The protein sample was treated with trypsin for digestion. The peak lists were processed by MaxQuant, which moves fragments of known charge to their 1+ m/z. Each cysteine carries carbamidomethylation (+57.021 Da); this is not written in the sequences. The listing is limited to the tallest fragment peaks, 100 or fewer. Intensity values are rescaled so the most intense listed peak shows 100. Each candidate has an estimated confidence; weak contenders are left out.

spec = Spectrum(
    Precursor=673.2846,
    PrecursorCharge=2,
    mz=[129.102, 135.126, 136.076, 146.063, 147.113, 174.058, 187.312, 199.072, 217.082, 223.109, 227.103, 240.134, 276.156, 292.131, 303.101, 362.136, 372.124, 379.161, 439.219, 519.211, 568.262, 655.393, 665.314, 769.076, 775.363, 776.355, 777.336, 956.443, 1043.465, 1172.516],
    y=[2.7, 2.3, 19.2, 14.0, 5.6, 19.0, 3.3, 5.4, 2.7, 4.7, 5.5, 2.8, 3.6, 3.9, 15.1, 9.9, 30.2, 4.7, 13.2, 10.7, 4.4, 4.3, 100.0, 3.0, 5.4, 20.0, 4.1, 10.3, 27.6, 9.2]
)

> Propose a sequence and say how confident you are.
[Acetyl]-MESYQPEYEK (99%)

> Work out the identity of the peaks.
y1-H2O at 129.10, immonium Y at 136.08, a1 at 146.06, y1 at 147.11, b1 at 174.06, internal ES-H2O at 199.07, internal ES at 217.08, internal PE at 227.10, y2 at 276.16, internal YQ at 292.13, b2 at 303.10, a3 at 362.14, b3-H2O at 372.12, internal SYQ at 379.16, y3 at 439.22, internal PEYE at 519.21, y4 at 568.26, y5 at 665.31, y6-H2O at 775.36, y7 at 956.44, y8 at 1043.47, y9 at 1172.52

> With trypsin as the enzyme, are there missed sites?
It has none.

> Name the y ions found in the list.
y1, y2, y3, y4, y5, y7, y8 and y9.